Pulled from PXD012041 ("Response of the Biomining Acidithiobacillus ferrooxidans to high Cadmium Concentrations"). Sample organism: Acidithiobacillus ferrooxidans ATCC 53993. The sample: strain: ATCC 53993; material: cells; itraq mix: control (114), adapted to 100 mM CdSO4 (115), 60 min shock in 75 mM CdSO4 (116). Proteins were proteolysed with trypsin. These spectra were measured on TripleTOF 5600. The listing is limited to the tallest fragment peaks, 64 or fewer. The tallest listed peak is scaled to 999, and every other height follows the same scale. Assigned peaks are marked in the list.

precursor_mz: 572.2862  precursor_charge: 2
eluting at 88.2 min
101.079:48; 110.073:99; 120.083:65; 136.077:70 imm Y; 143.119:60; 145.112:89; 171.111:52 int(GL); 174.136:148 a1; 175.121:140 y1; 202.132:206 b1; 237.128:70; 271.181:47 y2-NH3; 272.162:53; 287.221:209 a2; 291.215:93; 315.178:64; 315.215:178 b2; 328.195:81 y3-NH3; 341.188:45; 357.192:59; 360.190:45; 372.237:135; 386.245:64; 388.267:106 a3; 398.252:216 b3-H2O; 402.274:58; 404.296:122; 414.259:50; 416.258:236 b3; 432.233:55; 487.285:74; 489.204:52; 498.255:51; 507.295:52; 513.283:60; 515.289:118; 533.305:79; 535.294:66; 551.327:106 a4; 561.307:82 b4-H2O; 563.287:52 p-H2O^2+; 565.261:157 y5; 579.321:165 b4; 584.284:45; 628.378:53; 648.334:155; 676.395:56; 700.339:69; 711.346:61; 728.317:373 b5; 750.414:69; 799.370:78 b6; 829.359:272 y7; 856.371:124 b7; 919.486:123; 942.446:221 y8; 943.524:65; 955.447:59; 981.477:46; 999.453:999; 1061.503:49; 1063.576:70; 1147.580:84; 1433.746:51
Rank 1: [iTRAQ4plex]-GLTYC[Methylthio]AGLR - secure, 99%
PTMs: an iTRAQ 4-plex tag on the N-terminus and methylthio (MMTS) blocking on C5; Monoisotopic mass: 1142.5698 Da; Intensity explained: 46%; Bond coverage: 8 of 8; From protein: DNA-directed RNA polymerase subunit beta (rpoB, B5ELX2); Position in protein: 93-101; Organism: Acidithiobacillus ferrooxidans; Neutral mass: 1142.558 Da